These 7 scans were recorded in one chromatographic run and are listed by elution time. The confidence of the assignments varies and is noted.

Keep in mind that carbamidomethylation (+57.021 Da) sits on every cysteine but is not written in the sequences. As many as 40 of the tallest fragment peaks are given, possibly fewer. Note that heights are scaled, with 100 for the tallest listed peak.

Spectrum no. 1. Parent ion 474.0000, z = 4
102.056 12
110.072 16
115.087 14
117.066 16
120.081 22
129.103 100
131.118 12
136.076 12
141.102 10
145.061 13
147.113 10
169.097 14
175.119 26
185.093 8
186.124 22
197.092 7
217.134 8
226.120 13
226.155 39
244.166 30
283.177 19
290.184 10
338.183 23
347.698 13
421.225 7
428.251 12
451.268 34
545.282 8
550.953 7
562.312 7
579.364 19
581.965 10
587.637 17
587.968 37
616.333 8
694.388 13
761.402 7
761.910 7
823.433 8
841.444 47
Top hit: IQ[Deamidated]EELRGKEDDKIYR
ID confidence: likely
Not ruled out: IQEELRGKEDDKIYR at M+1 (long shot)
Deamidation and a 13C precursor both add about 1 Da.
Annotated peaks for the leading candidate:
102.056 12 <E immonium>
110.072 16 <none>
115.087 14 <none>
117.066 16 <none>
120.081 22 <none>
129.103 100 <none>
131.118 12 <none>
136.076 12 <Y immonium>
141.102 10 <none>
145.061 13 <none>
147.113 10 <none>
169.097 14 <none>
175.119 26 <y1>
185.093 8 <none>
186.124 22 <none>
197.092 7 <none>
217.134 8 <none>
226.120 13 <none>
226.155 39 <none>
244.166 30 <none>
283.177 19 <none>
290.184 10 <y4²⁺>
338.183 23 <y2>
347.698 13 <y5²⁺>
421.225 7 <none>
428.251 12 <none>
451.268 34 <y3>
545.282 8 <none>
550.953 7 <y13³⁺>
562.312 7 <none>
579.364 19 <y4>
581.965 10 <none>
587.637 17 <none>
587.968 37 <none>
616.333 8 <none>
694.388 13 <y5>
761.402 7 <y12²⁺>
761.910 7 <y12²⁺ isotope>
823.433 8 <none>
841.444 47 <none>

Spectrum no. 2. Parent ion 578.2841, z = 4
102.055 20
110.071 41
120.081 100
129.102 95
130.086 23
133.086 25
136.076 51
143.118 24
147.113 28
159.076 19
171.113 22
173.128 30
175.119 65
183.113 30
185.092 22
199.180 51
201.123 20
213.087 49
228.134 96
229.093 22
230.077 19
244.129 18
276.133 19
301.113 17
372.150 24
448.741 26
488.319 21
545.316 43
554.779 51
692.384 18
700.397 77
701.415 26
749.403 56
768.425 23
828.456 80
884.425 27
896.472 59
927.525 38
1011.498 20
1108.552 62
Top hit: IGGDAATTVNNSTPDFGFGGQKR
ID confidence: very likely
Molecular formula: C98H152N30O35
Annotated peaks:
102.055 20 <none>
110.071 41 <none>
120.081 100 <F immonium>
129.102 95 <none>
130.086 23 <none>
133.086 25 <none>
136.076 51 <none>
143.118 24 <a2>
147.113 28 <none>
159.076 19 <none>
171.113 22 <b2>
173.128 30 <internal TV-CO>
175.119 65 <y1>
183.113 30 <internal TV-H2O>
185.092 22 <internal PD-CO>
199.180 51 <none>
201.123 20 <internal TV>
213.087 49 <internal PD>
228.134 96 <b3>
229.093 22 <internal NN>
230.077 19 <internal GGD>
244.129 18 <internal AAT>
276.133 19 <none>
301.113 17 <internal GGDA>
372.150 24 <none>
448.741 26 <y8²⁺>
488.319 21 <none>
545.316 43 <y5>
554.779 51 <y10²⁺>
692.384 18 <y6>
700.397 77 <none>
701.415 26 <none>
749.403 56 <y7>
768.425 23 <none>
828.456 80 <none>
884.425 27 <none>
896.472 59 <y8>
927.525 38 <none>
1011.498 20 <y9>
1108.552 62 <y10>

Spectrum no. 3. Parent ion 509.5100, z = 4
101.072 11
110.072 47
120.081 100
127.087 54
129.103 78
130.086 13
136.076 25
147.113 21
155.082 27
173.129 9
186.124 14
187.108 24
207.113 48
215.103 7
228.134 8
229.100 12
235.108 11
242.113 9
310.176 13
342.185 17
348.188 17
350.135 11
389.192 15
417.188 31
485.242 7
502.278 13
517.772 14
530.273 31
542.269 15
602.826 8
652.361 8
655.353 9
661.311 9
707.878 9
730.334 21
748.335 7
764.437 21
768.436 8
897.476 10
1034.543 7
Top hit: GPSFDVQ[Deamidated]VGLHELLGHGSGK
ID confidence: very likely
Not ruled out: GPSFDVQVGLHELLGHGSGK at M+1 (long shot)
Deamidation and a 13C precursor both add about 1 Da.
Molecular formula: C90H139N25O29
Annotated peaks for the leading candidate:
101.072 11 <none>
110.072 47 <H immonium>
120.081 100 <F immonium>
127.087 54 <a2>
129.103 78 <y1-H2O>
130.086 13 <y1-NH3>
136.076 25 <none>
147.113 21 <y1>
155.082 27 <b2>
173.129 9 <none>
186.124 14 <y2-H2O>
187.108 24 <y2-NH3>
207.113 48 <internal SF-CO>
215.103 7 <internal DV>
228.134 8 <none>
229.100 12 <none>
235.108 11 <internal SF>
242.113 9 <b3>
310.176 13 <none>
342.185 17 <none>
348.188 17 <y4>
350.135 11 <internal SFD>
389.192 15 <none>
417.188 31 <none>
485.242 7 <y5>
502.278 13 <none>
517.772 14 <y10²⁺>
530.273 31 <none>
542.269 15 <y6>
602.826 8 <y12²⁺>
652.361 8 <y13²⁺>
655.353 9 <y7>
661.311 9 <none>
707.878 9 <y14-H2O²⁺>
730.334 21 <none>
748.335 7 <none>
764.437 21 <none>
768.436 8 <y8>
897.476 10 <y9>
1034.543 7 <y10>

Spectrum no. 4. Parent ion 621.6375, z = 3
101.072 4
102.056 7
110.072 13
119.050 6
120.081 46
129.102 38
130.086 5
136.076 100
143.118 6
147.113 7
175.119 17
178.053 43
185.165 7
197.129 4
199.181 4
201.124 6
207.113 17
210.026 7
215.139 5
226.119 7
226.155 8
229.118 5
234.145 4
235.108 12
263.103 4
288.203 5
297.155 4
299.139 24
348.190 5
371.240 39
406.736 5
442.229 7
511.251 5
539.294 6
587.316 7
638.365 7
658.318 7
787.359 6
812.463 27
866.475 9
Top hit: YYSFFDLDPKTDPVR
ID confidence: very likely
Molecular formula: C88H123N19O26
Annotated peaks:
101.072 4 <none>
102.056 7 <none>
110.072 13 <none>
119.050 6 <none>
120.081 46 <F immonium>
129.102 38 <none>
130.086 5 <none>
136.076 100 <Y immonium>
143.118 6 <none>
147.113 7 <none>
175.119 17 <y1>
178.053 43 <none>
185.165 7 <none>
197.129 4 <internal PV>
199.181 4 <none>
201.124 6 <internal DL-CO>
207.113 17 <internal SF-CO>
210.026 7 <none>
215.139 5 <none>
226.119 7 <none>
226.155 8 <internal PK>
229.118 5 <internal DL>
234.145 4 <none>
235.108 12 <internal SF>
263.103 4 <internal FD>
288.203 5 <none>
297.155 4 <none>
299.139 24 <a2>
348.190 5 <none>
371.240 39 <y3>
406.736 5 <y7²⁺>
442.229 7 <internal DPKT>
511.251 5 <none>
539.294 6 <none>
587.316 7 <y5>
638.365 7 <none>
658.318 7 <none>
787.359 6 <none>
812.463 27 <y7>
866.475 9 <none>

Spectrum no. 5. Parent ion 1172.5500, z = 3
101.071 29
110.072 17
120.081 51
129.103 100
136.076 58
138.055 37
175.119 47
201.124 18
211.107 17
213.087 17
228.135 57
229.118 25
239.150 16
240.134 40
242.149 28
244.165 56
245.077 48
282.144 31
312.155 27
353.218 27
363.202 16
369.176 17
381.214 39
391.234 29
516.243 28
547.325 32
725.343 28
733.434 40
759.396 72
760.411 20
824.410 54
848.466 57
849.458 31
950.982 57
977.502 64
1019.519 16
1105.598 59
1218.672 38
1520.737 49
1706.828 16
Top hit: EDIQKETVYCLN[Deamidated]DDDETEVLKEDIIQGFR
ID confidence: likely
Not ruled out: EDIQ[Deamidated]KETVYCLNDDDETEVLKEDIIQGFR (long shot); EDIQKETVYCLNDDDETEVLKEDIIQGFR at M+1 (long shot)
Annotated peaks for the leading candidate:
101.071 29 <Q immonium>
110.072 17 <none>
120.081 51 <F immonium>
129.103 100 <none>
136.076 58 <Y immonium>
138.055 37 <none>
175.119 47 <y1>
201.124 18 <none>
211.107 17 <none>
213.087 17 <none>
228.135 57 <none>
229.118 25 <none>
239.150 16 <none>
240.134 40 <none>
242.149 28 <none>
244.165 56 <none>
245.077 48 <b2>
282.144 31 <none>
312.155 27 <none>
353.218 27 <none>
363.202 16 <none>
369.176 17 <none>
381.214 39 <none>
391.234 29 <none>
516.243 28 <none>
547.325 32 <none>
725.343 28 <b6-H2O>
733.434 40 <y6>
759.396 72 <none>
760.411 20 <none>
824.410 54 <none>
848.466 57 <y7>
849.458 31 <none>
950.982 57 <none>
977.502 64 <y8>
1019.519 16 <none>
1105.598 59 <y9>
1218.672 38 <y10>
1520.737 49 <none>
1706.828 16 <none>

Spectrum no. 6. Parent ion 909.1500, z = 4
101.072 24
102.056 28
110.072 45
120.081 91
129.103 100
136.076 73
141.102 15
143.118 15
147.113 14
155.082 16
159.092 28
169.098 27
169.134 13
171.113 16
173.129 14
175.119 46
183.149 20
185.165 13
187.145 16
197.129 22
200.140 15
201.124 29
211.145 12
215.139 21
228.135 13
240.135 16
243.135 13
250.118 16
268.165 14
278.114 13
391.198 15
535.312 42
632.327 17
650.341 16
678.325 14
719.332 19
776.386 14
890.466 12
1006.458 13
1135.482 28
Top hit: KADYQAVDDEIEAN[Deamidated]LEEFDISEDDIDDGFRR
ID confidence: likely
Not ruled out: KADYQAVDDEIEANLEEFDISEDDIDDGFRR at M+1 (long shot)
Deamidation and a 13C precursor both add about 1 Da.
Annotated peaks for the leading candidate:
101.072 24 <Q immonium>
102.056 28 <E immonium>
110.072 45 <none>
120.081 91 <F immonium>
129.103 100 <none>
136.076 73 <Y immonium>
141.102 15 <none>
143.118 15 <none>
147.113 14 <none>
155.082 16 <none>
159.092 28 <none>
169.098 27 <none>
169.134 13 <none>
171.113 16 <none>
173.129 14 <none>
175.119 46 <y1>
183.149 20 <none>
185.165 13 <none>
187.145 16 <none>
197.129 22 <none>
200.140 15 <b2>
201.124 29 <none>
211.145 12 <none>
215.139 21 <none>
228.135 13 <none>
240.135 16 <none>
243.135 13 <none>
250.118 16 <none>
268.165 14 <none>
278.114 13 <none>
391.198 15 <none>
535.312 42 <y4>
632.327 17 <y5-H2O>
650.341 16 <y5>
678.325 14 <none>
719.332 19 <y12²⁺>
776.386 14 <b7>
890.466 12 <none>
1006.458 13 <b9>
1135.482 28 <b10>

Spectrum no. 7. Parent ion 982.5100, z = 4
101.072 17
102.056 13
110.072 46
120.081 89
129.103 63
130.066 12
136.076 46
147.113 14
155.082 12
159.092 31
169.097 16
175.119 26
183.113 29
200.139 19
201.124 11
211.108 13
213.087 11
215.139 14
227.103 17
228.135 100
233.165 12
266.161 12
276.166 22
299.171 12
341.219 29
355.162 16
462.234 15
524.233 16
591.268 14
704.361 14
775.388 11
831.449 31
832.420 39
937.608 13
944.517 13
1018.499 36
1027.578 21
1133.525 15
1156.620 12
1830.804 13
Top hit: LNLAFIANLFNRYPALHKPENQDIDWGALEGETR at M+1
ID confidence: likely
Not ruled out: LNLAFIANLFNRYPALHKPEN[Deamidated]QDIDWGALEGETR (long shot)
Deamidation and a 13C precursor both add about 1 Da.
Annotated peaks for the leading candidate:
101.072 17 <Q immonium>
102.056 13 <E immonium>
110.072 46 <H immonium>
120.081 89 <F immonium>
129.103 63 <none>
130.066 12 <none>
136.076 46 <Y immonium>
147.113 14 <none>
155.082 12 <none>
159.092 31 <W immonium>
169.097 16 <internal PA>
175.119 26 <y1>
183.113 29 <none>
200.139 19 <a2>
201.124 11 <none>
211.108 13 <b2-NH3>
213.087 11 <none>
215.139 14 <none>
227.103 17 <internal PE>
228.135 100 <b2>
233.165 12 <none>
266.161 12 <internal HK>
276.166 22 <y2>
299.171 12 <internal NLA>
341.219 29 <b3>
355.162 16 <none>
462.234 15 <y4>
524.233 16 <none>
591.268 14 <y5>
704.361 14 <y6>
775.388 11 <y7>
831.449 31 <none>
832.420 39 <y8>
937.608 13 <none>
944.517 13 <none>
1018.499 36 <y9>
1027.578 21 <none>
1133.525 15 <y10>
1156.620 12 <none>
1830.804 13 <none>

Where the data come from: The sample was obtained from Homo sapiens. Sample details: material: peripheral blood mononuclear cells; treatment: inflammatory stimulation plus dexamethasone; extract: cytoplasmic proteins. Protease for the digest: trypsin. MS/MS fragmentation: HCD.